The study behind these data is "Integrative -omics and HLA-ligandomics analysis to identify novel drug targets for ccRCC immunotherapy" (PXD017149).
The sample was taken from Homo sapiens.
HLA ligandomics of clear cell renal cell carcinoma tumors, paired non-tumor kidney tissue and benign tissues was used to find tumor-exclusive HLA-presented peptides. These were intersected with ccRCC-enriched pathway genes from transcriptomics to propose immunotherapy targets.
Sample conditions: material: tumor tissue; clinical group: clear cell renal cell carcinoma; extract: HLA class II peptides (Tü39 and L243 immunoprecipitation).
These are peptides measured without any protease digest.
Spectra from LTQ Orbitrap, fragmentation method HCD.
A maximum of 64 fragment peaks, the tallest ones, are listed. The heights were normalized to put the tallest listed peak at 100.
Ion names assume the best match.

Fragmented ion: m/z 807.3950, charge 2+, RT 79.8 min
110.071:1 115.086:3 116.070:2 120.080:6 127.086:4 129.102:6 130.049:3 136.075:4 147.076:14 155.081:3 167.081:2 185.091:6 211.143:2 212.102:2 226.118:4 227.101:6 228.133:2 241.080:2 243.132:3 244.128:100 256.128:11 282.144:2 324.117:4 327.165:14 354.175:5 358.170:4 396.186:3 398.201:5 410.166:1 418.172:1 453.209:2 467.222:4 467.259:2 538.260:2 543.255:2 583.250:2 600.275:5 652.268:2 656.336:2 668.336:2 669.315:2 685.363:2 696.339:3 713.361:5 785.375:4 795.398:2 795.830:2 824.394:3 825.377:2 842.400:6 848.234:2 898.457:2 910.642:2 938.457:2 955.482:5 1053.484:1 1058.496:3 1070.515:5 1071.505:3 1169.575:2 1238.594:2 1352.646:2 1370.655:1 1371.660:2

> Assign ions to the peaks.
147.076: y1 +Q | 244.128: y2 +P | 358.170: y3 +N | 155.081: b2 +GP | 453.209: b5 +PSN | 600.275: b6 +F | 713.361: b7 +L | 842.400: b8 +E | 955.482: b9 +I | 1070.515: b10 +D | 1169.575: b11 +V | 1370.655: b13 +SN | 130.049: y1-NH3 | 226.118: y2-H2O | 227.101: y2-NH3 | 583.250: b6-NH3 | 696.339: b7-NH3 | 824.394: b8-H2O | 825.377: b8-NH3 | 938.457: b9-NH3 | 1053.484: b10-NH3 | 1238.594: b12-H2O | 1352.646: b13-H2O | 127.086: a2 | 685.363: a7 | 167.081: PS-H2O internal | 185.091: PS internal | 212.102: NP internal | 243.132: LE internal | 282.144: PPS internal | 396.186: PPSN internal | 398.201: VSNP internal | 543.255: PPSNF internal | 656.336: PPSNFL internal | 120.080: imm F | 1371.660: b13 M+1

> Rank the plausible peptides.
GPPSNFLEIDVSNPQ [very high]